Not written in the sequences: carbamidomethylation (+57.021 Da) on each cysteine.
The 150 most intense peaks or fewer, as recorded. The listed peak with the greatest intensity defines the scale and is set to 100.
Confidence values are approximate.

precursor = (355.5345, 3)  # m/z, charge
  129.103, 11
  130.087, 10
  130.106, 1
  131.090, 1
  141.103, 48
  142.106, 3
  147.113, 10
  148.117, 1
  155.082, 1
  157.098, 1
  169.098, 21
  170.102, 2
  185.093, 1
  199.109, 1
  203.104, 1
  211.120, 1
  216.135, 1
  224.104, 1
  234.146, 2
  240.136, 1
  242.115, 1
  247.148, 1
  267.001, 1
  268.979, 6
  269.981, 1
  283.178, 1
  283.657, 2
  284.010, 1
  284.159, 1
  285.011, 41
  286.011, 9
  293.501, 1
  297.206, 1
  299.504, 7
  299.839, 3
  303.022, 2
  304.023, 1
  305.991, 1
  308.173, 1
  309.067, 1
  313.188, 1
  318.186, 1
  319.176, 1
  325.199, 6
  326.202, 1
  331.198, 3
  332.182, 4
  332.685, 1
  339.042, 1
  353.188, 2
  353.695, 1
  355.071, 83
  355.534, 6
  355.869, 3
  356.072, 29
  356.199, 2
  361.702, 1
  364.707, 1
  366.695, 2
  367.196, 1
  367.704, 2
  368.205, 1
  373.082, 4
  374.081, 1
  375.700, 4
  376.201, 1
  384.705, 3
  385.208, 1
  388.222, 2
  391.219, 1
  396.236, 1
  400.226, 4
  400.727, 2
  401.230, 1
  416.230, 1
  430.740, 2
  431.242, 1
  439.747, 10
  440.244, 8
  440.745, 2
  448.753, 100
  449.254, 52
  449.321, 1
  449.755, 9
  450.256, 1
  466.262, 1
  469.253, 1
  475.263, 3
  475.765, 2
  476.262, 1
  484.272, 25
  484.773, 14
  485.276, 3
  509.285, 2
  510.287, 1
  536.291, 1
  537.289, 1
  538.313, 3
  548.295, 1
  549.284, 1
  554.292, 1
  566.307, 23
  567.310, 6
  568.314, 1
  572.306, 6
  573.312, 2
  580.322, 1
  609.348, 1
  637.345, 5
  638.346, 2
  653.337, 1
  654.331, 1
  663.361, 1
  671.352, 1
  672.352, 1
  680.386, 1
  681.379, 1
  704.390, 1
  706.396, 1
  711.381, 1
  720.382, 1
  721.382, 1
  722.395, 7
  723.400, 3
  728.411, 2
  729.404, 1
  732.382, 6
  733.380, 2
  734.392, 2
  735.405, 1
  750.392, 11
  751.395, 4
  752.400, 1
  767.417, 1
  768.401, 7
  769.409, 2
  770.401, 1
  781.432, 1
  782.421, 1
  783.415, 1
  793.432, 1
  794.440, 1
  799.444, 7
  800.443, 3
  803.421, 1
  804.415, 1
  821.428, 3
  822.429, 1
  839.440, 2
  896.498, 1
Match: PAPARPSGPSK, probability 99%
Elemental formula: C46H77N15O14; Calculated monoisotopic mass: 1063.5774 Da; Error: +4.0 ppm; Measured neutral mass: 1063.582 Da; Order not fixed by the main ion series: P6-S7
Fragment annotation: 129.10: y1-H2O; 130.09: y1-NH3; 130.11: y1-H2O iso1; 131.09: y1-NH3 iso1; 141.10: a2; 142.11: a2 iso1; 147.11: y1; 148.12: y1 iso1; 155.08: int GP; 157.10: y3-H2O++; 169.10: b2; 170.10: b2 iso1; 185.09: int PS; 216.14: y2-H2O; 224.10: int PSG-H2O; 234.15: y2; 240.14: int APA; 242.12: int PSG; 247.15: b5++; 299.50: y9+++; 299.84: y9+++ iso1; 313.19: y3-H2O; 319.18: b4-H2O; 325.20: int PAR; 326.20: int PAR iso1; 331.20: y3; 355.53: parent+++; 355.87: parent+++ iso1; 356.20: parent+++ iso2; 364.71: y7++; 367.70: b8++; 368.21: b8++ iso1; 388.22: y4; 391.22: y8-H2O++; 396.24: int APAR; 400.23: y8++; 400.73: y8++ iso1; 401.23: y8++ iso2; 416.23: b9++; 439.75: y9-H2O++; 448.75: y9++; 449.25: y9++ iso1; 449.76: y9++ iso2; 450.26: y9++ iso3; 475.26: y10-H2O++; 475.77: y10-H2O++ iso1; 476.26: y10-H2O++ iso2; 484.27: y10++; 484.77: y10++ iso1; 485.28: y10++ iso2; 509.29: int PARPS; 510.29: int PARPS iso1; 554.29: y6-H2O; 566.31: int PARPSG; 567.31: int PARPSG iso1; 568.31: int PARPSG iso2; 572.31: y6; 573.31: y6 iso1; 711.38: y7-NH3; 728.41: y7; 781.43: y8-H2O; 782.42: y8-NH3; 799.44: y8; 800.44: y8 iso1; 896.50: y9

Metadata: The biological source of the sample is Homo sapiens. Dissociation method: HCD.